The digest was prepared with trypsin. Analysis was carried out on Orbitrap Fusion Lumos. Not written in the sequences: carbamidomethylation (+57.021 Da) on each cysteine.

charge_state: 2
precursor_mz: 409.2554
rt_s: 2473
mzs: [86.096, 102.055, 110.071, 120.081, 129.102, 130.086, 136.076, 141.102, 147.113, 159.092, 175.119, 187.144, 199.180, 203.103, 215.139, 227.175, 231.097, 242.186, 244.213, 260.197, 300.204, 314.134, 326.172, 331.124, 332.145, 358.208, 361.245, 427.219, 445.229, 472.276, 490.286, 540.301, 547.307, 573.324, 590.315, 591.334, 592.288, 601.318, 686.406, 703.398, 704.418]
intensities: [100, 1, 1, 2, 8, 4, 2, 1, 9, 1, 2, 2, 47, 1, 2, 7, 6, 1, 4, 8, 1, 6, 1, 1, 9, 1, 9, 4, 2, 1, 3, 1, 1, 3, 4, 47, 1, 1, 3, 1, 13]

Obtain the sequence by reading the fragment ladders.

The precursor appears at m/z 409.2554 with charge 2+; its neutral mass is 816.496 Da.

In the y series, reading runs from the C-terminus and begins at water plus a proton (19.018):
y1 147.113: +128.095 = K
y2 260.197: +113.084 = L/I
y3 361.245: +101.048 = T
y4 490.286: +129.041 = E
y5 591.334: +101.048 = T
y6 704.418: +113.084 = L/I
Last y -> MH+ (whole peptide): 113.09 = L/I

LITETLK is the matched peptide, and its calculated mass is 816.496 Da. The mass differences alone cannot distinguish L from I.

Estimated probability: 90%
Other contenders: IITETIK - 5%
Explained peaks, assuming the first: y1 = 147.113, y2 = 260.197, y3 = 361.245, y4 = 490.286, y5 = 591.334, y6 = 704.418, b2 = 227.175, y1-H2O = 129.102, y1-NH3 = 130.086, y2-H2O = 242.186, y4-H2O = 472.276, y5-H2O = 573.324, y6-H2O = 686.406, b5-H2O = 540.301, a2 = 199.180, internal-IT-CO = 187.144, internal-TE-CO = 203.103, internal-IT = 215.139, internal-TE = 231.097, internal-TET-H2O = 314.134, internal-TET = 332.145, internal-ITET = 445.229, imm(L/I) = 86.096, imm(E) = 102.055